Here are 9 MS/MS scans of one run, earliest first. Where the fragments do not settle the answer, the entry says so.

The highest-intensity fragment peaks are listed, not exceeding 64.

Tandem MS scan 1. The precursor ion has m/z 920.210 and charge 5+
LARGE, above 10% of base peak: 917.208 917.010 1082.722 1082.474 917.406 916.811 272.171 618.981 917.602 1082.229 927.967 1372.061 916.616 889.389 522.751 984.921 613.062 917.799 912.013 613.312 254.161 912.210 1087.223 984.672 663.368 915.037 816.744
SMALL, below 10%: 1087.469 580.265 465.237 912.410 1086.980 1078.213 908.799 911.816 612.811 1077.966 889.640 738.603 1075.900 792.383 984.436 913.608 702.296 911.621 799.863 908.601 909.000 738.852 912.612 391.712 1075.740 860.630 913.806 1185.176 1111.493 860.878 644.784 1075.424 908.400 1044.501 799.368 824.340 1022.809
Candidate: RPSHGKHEDDEDEDEEEDQPRPDHPPQRP[Oxidation]SRPEQQEPR, 5%; else RPSHGKHEDDEDEDEEEDQPRPDHPPQRPSRP[Oxidation]EQQEPR, 5%; else RPSHGKHEDDEDEDEEEDQPRPDHP[Oxidation]PQRPSRPEQQEPR, 5%; else RPSHGKHEDDEDEDEEEDQPRPDHPP[Oxidation]QRPSRPEQQEPR, 5%
The fragments leave the site open.
Ions assigned under the best match:
ion	m/z
b2+	254.161
y2+	272.171
b7-H2O++	391.712
b8++	465.237
b9++	522.751
b10++	580.265
y15+++	618.981
b11++	644.784
b6+	663.368
b12++	702.296
y20+++	816.744
b14++	824.340
b23+++	915.037
precursor-H2O^5	916.616
precursor-NH3^5	916.811
precursor-NH3^5 isotope	917.010
precursor-NH3^5 2nd isotope	917.208
precursor-NH3^5 3rd isotope	917.406
y15++	927.967
b9+	1044.501
y29+++	1185.176
b23++	1372.061

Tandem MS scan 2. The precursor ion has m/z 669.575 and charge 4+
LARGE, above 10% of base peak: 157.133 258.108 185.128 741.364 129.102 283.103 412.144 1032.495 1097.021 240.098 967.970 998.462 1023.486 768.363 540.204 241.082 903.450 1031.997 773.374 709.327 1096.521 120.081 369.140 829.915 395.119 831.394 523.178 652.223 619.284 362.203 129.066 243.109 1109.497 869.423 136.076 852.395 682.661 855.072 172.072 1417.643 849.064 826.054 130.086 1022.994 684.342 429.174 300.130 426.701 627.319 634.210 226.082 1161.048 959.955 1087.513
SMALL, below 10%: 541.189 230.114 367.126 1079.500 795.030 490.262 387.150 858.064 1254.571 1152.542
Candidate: LAGNQEQEFLKYQQEQGGHQSQK, 99%
Matched intensity: 67%
Bonds covered: 15 of 22
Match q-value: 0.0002
Ions assigned:
ion	m/z
immonium F	120.081
int(AG)	129.066
y1-H2O+	129.102
y1-NH3+	130.086
immonium Y	136.076
a2+	157.133
int(GN)	172.072
b2+	185.128
int(QE-CO)	230.114
int(QE-H2O)	240.098
int(NQ)	243.109
int(QE)	258.108
int(GNQ)	300.130
y3+	362.203
int(EQE-H2O)	369.140
int(EQE)	387.150
y8-NH3++	426.701
int(GNQE)	429.174
y4+	490.262
y11-NH3++	619.284
y5+	627.319
y6+	684.342
y12++	709.327
y13++	773.374
y14++	829.915
y8+	869.423
y15++	903.450
b16++	967.970
y9+	998.462
y17-H2O++	1022.994
y17-NH3++	1023.486
y17++	1031.997
y17++ isotope	1032.495
y18-H2O++	1087.513
y18++	1096.521
y18++ isotope	1097.021
y10-NH3+	1109.497
y11+	1254.571
y12+	1417.643

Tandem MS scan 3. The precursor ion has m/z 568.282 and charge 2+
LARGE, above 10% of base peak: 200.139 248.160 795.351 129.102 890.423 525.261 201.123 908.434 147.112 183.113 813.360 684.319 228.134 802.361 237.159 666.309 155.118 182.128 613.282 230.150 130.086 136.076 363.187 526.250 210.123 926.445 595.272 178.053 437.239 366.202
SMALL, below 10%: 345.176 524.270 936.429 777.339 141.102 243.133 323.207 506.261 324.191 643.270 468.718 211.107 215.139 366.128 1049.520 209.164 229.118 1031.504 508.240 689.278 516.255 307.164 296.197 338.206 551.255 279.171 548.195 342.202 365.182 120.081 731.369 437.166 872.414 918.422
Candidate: NILE[Dehydrated]ASYDTK, 80%; else NILEAS[Dehydrated]YDTK, 5%
The fragments leave the site open.
Ions assigned under the best match:
ion	m/z
y1-H2O+	129.102
y1-NH3+	130.086
immonium Y	136.076
y1+	147.112
a2+	200.139
b2-H2O+	210.123
b2-NH3+	211.107
b2+	228.134
y2-H2O+	230.150
y2+	248.160
b3-H2O+	323.207
b3-NH3+	324.191
int(ILE[Dehydrated])	338.206
y3-H2O+	345.176
y3+	363.187
int(SYD)	366.128
int(ASYD)	437.166
b5-NH3+	506.261
y4-H2O+	508.240
y4+	526.250
y5-H2O+	595.272
y5+	613.282
y6-H2O+	666.309
y6+	684.319
y7-H2O+	777.339
y7+	795.351
y8-H2O+	890.423
y8+	908.434

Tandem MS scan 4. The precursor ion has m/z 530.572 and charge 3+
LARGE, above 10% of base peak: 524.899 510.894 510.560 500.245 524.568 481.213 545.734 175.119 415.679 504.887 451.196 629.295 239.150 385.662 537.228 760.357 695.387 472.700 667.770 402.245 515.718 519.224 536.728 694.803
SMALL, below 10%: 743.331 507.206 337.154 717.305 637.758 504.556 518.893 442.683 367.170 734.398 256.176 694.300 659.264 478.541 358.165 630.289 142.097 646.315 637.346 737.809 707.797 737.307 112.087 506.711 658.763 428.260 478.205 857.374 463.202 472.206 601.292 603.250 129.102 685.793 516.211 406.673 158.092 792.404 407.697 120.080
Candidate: unknown

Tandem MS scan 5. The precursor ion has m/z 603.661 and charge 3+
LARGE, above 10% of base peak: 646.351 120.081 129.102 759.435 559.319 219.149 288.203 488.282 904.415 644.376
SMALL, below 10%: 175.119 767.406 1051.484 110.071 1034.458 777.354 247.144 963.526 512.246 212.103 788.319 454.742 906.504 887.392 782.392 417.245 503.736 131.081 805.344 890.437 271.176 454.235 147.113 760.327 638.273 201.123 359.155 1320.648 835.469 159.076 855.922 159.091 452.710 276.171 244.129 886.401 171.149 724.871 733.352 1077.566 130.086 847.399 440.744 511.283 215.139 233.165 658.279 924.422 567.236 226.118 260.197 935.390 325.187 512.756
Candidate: FKPNLEADHIPTWLK, 60%
Ions assigned:
ion	m/z
immonium H	110.071
immonium F	120.081
y1-H2O+	129.102
y1-NH3+	130.086
y1+	147.113
immonium W	159.091
y2+	260.197
b2+	276.171
y5+	644.376
y13++	767.406

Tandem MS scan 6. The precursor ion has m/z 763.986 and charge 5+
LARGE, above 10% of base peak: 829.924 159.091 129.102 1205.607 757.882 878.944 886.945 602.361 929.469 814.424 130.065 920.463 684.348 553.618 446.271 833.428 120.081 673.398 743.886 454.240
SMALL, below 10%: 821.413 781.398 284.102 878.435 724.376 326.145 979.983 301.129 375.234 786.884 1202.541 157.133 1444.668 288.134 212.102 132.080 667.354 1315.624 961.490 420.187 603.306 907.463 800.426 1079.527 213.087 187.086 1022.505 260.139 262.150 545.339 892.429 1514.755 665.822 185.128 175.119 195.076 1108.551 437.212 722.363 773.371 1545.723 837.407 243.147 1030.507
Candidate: ALKPDNRIESEGGFIETWNPNNKPFQC[Carbamidomethyl]AGVALSR, 99%
Matched intensity: 79%
Bonds covered: 22 of 33
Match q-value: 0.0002
Ions assigned:
ion	m/z
immonium F	120.081
a2+	157.133
immonium W	159.091
y1+	175.119
b2+	185.128
int(NP)	212.102
int(PD)	213.087
int(NK)	243.147
int(TW-CO)	260.139
y2+	262.150
int(TW)	288.134
int(WN)	301.129
int(NPN)	326.145
y3+	375.234
y4+	446.271
int(PNNK)	454.240
y5+	545.339
y15+++	553.618
y6+	602.361
y11++	603.306
y12++	667.354
y7+	673.398
b13++	684.348
y13++	724.376
b14++	757.882
y14++	781.398
b15++	814.424
y15-NH3++	821.413
y15++	829.924
y8+	833.428
y16-NH3++	878.435
b16++	878.944
y16++	886.945
b17-H2O++	920.463
b17++	929.469
y9+	961.490
y17++	979.983
b18++	1022.505
y18++	1030.507
b19++	1079.527
y10+	1108.551
y11+	1205.607
b14+	1514.755

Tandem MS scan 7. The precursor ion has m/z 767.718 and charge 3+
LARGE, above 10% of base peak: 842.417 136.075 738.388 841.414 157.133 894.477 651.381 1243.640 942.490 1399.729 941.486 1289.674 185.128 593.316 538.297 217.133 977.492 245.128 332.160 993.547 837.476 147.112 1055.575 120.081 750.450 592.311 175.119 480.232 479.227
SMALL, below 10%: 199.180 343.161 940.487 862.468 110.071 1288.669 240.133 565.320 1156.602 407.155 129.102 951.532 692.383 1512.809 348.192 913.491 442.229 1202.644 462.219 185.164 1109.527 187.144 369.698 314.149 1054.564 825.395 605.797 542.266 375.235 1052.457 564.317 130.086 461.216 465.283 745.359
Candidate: NGIYSPHWN[Ammonia-loss]LNANSVIYVTR, 15%; else N[Ammonia-loss]GIYSPHWNLNANSVIYVTR, 15%; else NGIYSPHWNLN[Ammonia-loss]ANSVIYVTR, 5%
The fragments leave the site open.
Ions assigned under the best match:
ion	m/z
immonium H	110.071
immonium Y	136.075
y1+	175.119
y3+	375.235
y4+	538.297
y5+	651.381
y6+	750.450
y7+	837.476
y8+	951.532
b9+	1052.457

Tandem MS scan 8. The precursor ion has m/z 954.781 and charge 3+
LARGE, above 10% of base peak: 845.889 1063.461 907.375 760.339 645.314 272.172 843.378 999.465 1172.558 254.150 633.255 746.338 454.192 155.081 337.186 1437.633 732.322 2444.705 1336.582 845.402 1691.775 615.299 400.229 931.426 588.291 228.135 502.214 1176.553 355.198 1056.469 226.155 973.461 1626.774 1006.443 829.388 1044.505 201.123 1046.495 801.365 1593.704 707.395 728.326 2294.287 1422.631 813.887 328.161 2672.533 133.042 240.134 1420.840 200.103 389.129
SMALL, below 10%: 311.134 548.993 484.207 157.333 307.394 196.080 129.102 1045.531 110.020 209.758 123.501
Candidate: ISGEDLMVQAQPGVTC[Carbamidomethyl]LGVM[Oxidation]N[Deamidated]GGMQPR, 99%
Matched intensity: 74%
Bonds covered: 20 of 26
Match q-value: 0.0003
Ions assigned:
ion	m/z
immonium C(cam)	133.042
int(PG)	155.081
int(QA)	200.103
b2+	201.123
int(VQ)	228.135
b3-H2O+	240.134
int(PGV)	254.150
y2+	272.172
int(QAQ)	328.161
int(PGVT)	355.198
int(SGED)	389.129
y3+	400.229
y8++	454.192
b5-H2O+	484.207
b5+	502.214
y5+	588.291
b6+	615.299
y6+	645.314
b7-H2O+	728.326
b7+	746.338
y7+	760.339
y16-CH4SO++	813.887
y8-CH4SO+	843.378
b8+	845.402
y16++	845.889
y8+	907.375
b9+	973.461
y10-CH4SO+	999.465
y9+	1006.443
b10+	1044.505
y10+	1063.461
b11+	1172.558
y11+	1176.553
y12+	1336.582
y13+	1437.633
y15+	1593.704
y16-CH4SO+	1626.774

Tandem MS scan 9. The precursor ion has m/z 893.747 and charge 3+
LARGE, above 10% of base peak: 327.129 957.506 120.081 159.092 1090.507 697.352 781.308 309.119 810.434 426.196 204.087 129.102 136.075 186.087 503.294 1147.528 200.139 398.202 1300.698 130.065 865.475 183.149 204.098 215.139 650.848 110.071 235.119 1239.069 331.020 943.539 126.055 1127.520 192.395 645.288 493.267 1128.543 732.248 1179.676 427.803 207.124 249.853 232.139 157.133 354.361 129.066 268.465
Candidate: FHPM[Oxidation]AQMSFNDGPFVFLGFSTSAK, 60%
Ions assigned:
ion	m/z
immonium H	110.071
immonium F	120.081
y1-H2O+	129.102
y2-H2O+	200.139
y5+	493.267
y12++	650.848
y7+	697.352
y8+	810.434
y9+	957.506
y12+	1300.698

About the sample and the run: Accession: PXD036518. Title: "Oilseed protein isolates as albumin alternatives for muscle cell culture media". Recorded for this sample: organism: Glycine max; material: soybean protein isolate; extract: alkaline extraction, acid precipitation, soluble at pH 7.2, ultrafiltration 3 kDa. The sample was digested using trypsin. Tandem mass spectra were obtained on Orbitrap Exploris 480 by means of HCD fragmentation.